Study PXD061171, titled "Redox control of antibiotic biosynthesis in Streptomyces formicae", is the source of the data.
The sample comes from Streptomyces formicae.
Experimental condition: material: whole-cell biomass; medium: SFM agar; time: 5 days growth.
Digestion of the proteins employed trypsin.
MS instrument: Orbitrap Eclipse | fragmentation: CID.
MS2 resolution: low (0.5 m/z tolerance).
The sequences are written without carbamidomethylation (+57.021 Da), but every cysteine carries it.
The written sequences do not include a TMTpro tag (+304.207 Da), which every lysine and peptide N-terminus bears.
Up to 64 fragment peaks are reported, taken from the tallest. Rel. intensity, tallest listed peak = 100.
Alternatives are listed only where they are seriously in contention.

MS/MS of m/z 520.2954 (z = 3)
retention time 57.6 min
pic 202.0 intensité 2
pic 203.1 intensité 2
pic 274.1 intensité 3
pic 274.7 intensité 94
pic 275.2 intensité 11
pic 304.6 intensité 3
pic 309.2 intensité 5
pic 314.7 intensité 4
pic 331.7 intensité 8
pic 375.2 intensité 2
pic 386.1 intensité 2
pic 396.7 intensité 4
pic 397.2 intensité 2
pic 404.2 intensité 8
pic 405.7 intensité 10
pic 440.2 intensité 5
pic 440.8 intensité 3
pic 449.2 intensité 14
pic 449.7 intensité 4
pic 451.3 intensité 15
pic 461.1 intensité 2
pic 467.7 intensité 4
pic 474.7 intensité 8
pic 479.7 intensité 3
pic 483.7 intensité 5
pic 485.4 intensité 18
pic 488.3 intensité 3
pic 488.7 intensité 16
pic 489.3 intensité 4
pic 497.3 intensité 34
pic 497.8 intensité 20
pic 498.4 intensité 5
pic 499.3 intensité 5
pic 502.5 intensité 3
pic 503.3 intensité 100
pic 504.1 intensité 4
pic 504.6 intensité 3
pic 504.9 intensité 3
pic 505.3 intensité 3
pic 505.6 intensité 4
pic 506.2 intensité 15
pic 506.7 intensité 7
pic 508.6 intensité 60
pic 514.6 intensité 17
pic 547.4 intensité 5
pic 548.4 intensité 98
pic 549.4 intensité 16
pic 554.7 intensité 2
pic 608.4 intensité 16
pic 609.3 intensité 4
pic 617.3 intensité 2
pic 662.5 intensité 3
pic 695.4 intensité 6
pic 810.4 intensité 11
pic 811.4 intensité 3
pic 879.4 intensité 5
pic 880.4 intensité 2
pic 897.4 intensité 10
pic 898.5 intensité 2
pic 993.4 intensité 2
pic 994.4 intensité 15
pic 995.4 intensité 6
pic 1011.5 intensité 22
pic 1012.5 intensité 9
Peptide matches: {"VGFSDSNPK": "99%"}
Formula: C57[13C]14H113N13[15N]4O21
Calculated monoisotopic mass: 1557.8648 Da
Share of listed intensity explained: 58%
Backbone bonds with an ion: 7 of 8
Protein's organism: Streptomyces formicae
Precursor neutral mass: 1557.864 Da
Residues the ladder does not order: G2-F3
Interpreted peaks:
pic 202.0 intensité 2 "none"
pic 203.1 intensité 2 "none"
pic 274.1 intensité 3 "none"
pic 274.7 intensité 94 "y2++"
pic 275.2 intensité 11 "none"
pic 304.6 intensité 3 "none"
pic 309.2 intensité 5 "none"
pic 314.7 intensité 4 "none"
pic 331.7 intensité 8 "y3++"
pic 375.2 intensité 2 "none"
pic 386.1 intensité 2 "none"
pic 396.7 intensité 4 "b5-H2O++"
pic 397.2 intensité 2 "none"
pic 404.2 intensité 8 "b1+"
pic 405.7 intensité 10 "b5++"
pic 440.2 intensité 5 "b6-H2O++"
pic 440.8 intensité 3 "none"
pic 449.2 intensité 14 "b6++"
pic 449.7 intensité 4 "none"
pic 451.3 intensité 15 "y1+"
pic 461.1 intensité 2 "none"
pic 467.7 intensité 4 "none"
pic 474.7 intensité 8 "none"
pic 479.7 intensité 3 "none"
pic 483.7 intensité 5 "none"
pic 485.4 intensité 18 "none"
pic 488.3 intensité 3 "none"
pic 488.7 intensité 16 "none"
pic 489.3 intensité 4 "none"
pic 497.3 intensité 34 "b7-H2O++"
pic 497.8 intensité 20 "none"
pic 498.4 intensité 5 "none"
pic 499.3 intensité 5 "none"
pic 502.5 intensité 3 "none"
pic 503.3 intensité 100 "none"
pic 504.1 intensité 4 "none"
pic 504.6 intensité 3 "none"
pic 504.9 intensité 3 "none"
pic 505.3 intensité 3 "none"
pic 505.6 intensité 4 "none"
pic 506.2 intensité 15 "b7++"
pic 506.7 intensité 7 "none"
pic 508.6 intensité 60 "none"
pic 514.6 intensité 17 "prec-H2O+++"
pic 547.4 intensité 5 "none"
pic 548.4 intensité 98 "y2+"
pic 549.4 intensité 16 "y2+ M+1"
pic 554.7 intensité 2 "none"
pic 608.4 intensité 16 "b3+"
pic 609.3 intensité 4 "b3+ M+1"
pic 617.3 intensité 2 "none"
pic 662.5 intensité 3 "y3+"
pic 695.4 intensité 6 "b4+"
pic 810.4 intensité 11 "b5+"
pic 811.4 intensité 3 "b5+ M+1"
pic 879.4 intensité 5 "b6-H2O+"
pic 880.4 intensité 2 "b6-H2O+ M+1"
pic 897.4 intensité 10 "b6+"
pic 898.5 intensité 2 "b6+ M+1"
pic 993.4 intensité 2 "none"
pic 994.4 intensité 15 "b7-NH3+"
pic 995.4 intensité 6 "b7-NH3+ M+1"
pic 1011.5 intensité 22 "b7+"
pic 1012.5 intensité 9 "b7+ M+1"